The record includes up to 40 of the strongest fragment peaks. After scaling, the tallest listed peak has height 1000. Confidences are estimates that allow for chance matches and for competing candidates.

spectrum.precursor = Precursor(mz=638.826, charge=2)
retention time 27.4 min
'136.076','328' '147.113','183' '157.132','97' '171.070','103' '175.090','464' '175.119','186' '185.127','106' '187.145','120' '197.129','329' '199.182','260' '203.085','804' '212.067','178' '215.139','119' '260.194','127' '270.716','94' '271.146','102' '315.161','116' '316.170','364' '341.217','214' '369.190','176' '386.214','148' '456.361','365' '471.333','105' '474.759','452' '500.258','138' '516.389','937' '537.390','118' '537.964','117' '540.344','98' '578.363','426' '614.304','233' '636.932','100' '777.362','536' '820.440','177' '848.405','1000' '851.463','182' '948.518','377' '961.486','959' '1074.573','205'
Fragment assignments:
mz,ion
175.119,y1 +R
386.214,y3 +PN
500.258,y4 +N
614.304,y5 +N
777.362,y6 +Y
848.405,y7 +A
961.486,y8 +L
1074.573,y9 +I
203.085,b2 +AM
316.170,b3 +I
369.190,y3-NH3
175.090,a2
157.132,int LA-CO
185.127,int LA
136.076,imm Y
Leading candidate: AMILAYNNPNR
Confidence: 99%
Also possible: none
Elemental formula: C55H89N17O16S
Calculated monoisotopic mass: 1275.6394 Da
Share of listed intensity explained: 52%
Backbone bonds with an ion: 8 of 10
Observed mass: 1275.637 Da
Order taken from the database: A1-M2, P9-N10

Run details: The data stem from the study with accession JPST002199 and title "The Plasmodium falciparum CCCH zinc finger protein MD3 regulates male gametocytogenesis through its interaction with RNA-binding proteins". The study asks how the CCCH zinc finger protein MD3 controls male gametocyte development in Plasmodium falciparum. Proximity labelling (BioID) of MD3 in gametocytes, followed by mass spectrometry of the biotinylated proteins, was used to map its interaction network. Recorded for this sample: organism: Plasmodium falciparum. Enzyme: trypsin. Fragmentation mode: HCD.